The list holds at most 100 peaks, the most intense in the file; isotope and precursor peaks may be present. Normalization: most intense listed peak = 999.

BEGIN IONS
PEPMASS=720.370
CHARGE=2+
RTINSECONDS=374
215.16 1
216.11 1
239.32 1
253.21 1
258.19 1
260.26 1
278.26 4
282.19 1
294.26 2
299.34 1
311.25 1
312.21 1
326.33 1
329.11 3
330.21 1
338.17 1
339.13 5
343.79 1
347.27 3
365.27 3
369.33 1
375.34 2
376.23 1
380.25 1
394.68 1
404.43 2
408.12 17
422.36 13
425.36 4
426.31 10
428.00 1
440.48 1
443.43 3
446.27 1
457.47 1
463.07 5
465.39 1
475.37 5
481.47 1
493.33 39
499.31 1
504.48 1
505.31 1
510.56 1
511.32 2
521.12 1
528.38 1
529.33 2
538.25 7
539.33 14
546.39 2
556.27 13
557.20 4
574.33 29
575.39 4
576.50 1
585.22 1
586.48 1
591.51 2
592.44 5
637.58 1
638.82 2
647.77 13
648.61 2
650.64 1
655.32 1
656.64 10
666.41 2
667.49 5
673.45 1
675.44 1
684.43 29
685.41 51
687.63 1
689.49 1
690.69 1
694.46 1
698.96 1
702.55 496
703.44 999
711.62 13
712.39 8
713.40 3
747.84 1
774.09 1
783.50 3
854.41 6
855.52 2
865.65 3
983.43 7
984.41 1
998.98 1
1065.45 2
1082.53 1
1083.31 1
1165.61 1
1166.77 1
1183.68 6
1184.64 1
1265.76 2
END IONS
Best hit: no peptide assigned
Measured neutral mass: 1438.725 Da

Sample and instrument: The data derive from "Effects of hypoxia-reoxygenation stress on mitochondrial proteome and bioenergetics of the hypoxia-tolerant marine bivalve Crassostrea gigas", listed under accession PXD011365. Source species: Magallana gigas. The sample: material: gill mitochondria. Cleavage enzyme: trypsin. Fragmentation = CID. The fragment scans are low resolution (about ±0.5 m/z).